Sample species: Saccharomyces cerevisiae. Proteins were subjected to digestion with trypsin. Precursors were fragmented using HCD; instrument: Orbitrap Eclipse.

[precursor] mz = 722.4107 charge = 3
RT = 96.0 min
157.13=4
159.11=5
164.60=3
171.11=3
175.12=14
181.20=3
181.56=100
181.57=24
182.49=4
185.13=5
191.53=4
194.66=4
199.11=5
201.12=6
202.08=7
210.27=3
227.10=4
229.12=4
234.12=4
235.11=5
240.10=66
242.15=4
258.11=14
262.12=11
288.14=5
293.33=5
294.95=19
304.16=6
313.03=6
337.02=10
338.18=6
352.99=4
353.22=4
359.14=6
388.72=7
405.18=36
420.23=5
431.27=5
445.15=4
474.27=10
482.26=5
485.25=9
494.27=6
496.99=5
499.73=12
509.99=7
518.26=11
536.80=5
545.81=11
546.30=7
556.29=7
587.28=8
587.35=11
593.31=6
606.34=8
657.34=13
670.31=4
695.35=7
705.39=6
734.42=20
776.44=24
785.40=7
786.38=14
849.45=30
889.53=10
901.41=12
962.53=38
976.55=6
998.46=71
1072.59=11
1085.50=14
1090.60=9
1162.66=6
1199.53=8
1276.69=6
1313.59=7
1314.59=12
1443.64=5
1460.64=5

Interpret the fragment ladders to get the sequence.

The precursor has m/z 722.4107 and charge 3+, which gives a neutral mass of 2164.210 Da.

The y ions, taken from the C-terminus, build up from water plus a proton (19.018):
y1 175.12: +156.10 = R
y2 304.16: +129.04 = E
y? 474.27: +170.11 = a mass that would fit A + V, or G + L/I
y? 587.35: +113.08 = L/I
y? 734.42: +147.07 = F
y? 849.45: +115.03 = D
y? 962.53: +113.08 = L/I
y? 1162.66: +200.13 = a mass that would fit L/I + S, or T + V
y? 1276.69: +114.03 = N
From: last y ion; to: whole peptide (MH+); difference: 888.53 = residues not identified by this step

b ions read from the N-terminal end; the starting point is a proton (1.007):
b? 606.34: +605.33 = residues not identified by this step
b? 776.44: +170.10 = a mass that would fit A + V, or G + L/I
b? 889.53: +113.09 = L/I
b? 1090.60: +201.07 = a mass that would fit N + S

Between the cleavages of b 1090.60 and y 1162.66, by the precursor mass: 87.04 = S
Between the cleavages of b 1090.60 and y 962.53, by the precursor mass: 113.09 = L/I

From these steps alone: {605.33}{170.10}LNSLLDFL{170.11}ER. I and L are not distinguished.

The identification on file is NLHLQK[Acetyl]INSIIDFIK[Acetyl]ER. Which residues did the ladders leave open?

NLHLQ weighs 605.329, for the gap of 605.33.
K[Acetyl] weighs 170.106, for the gap of 170.10.
K[Acetyl] weighs 170.106, for the gap of 170.11.
Peptide mass: 2164.200 Da (calculated).

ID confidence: very likely
Peak annotations: 962.53 is y7, 849.45 is y6, 776.44 is b6, 734.42 is y5, 175.12 is y1, 1072.59 is b9-H2O, 587.35 is y4, 545.81 is b9²⁺, 474.27 is y3, 889.53 is b7, 1090.60 is b9, 606.34 is b5, 388.72 is b6²⁺, 1162.66 is y9, 1276.69 is y10, 304.16 is y2, 536.80 is b9-H2O²⁺